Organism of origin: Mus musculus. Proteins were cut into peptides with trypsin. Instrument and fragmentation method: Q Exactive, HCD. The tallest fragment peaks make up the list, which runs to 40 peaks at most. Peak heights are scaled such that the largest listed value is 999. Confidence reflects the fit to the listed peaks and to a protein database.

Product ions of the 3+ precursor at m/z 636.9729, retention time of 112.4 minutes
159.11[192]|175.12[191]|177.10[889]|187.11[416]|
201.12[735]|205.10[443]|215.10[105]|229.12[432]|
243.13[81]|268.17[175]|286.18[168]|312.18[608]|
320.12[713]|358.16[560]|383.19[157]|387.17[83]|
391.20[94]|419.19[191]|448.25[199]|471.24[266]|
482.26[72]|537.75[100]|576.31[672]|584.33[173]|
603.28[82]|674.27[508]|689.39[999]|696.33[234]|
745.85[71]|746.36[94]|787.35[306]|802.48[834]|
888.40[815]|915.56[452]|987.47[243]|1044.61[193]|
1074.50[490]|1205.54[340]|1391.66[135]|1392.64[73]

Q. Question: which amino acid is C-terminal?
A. R, arginine.

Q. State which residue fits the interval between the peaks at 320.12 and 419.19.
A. They sit 99.07 apart, and that matches valine (V) (residue mass 99.07).

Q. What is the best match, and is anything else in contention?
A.
1. GFDVVSVMSVTLSC[Carbamidomethyl]DHR (0.99)

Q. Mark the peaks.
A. 159.11 -> int(VS-CO), 175.12 -> y1, 177.10 -> a2, 187.11 -> int(VS), 201.12 -> int(VT), 205.10 -> b2, 215.10 -> int(DV), 268.17 -> int(VVS-H2O), 286.18 -> int(VVS), 312.18 -> y2, 320.12 -> b3, 391.20 -> a4, 419.19 -> b4, 537.75 -> y9^2+, 603.28 -> y10^2+, 674.27 -> y5, 696.33 -> y12^2+, 745.85 -> y13^2+, 746.36 -> y13^2+ iso1, 787.35 -> y6, 888.40 -> y7, 987.47 -> y8, 1074.50 -> y9, 1205.54 -> y10, 1391.66 -> y12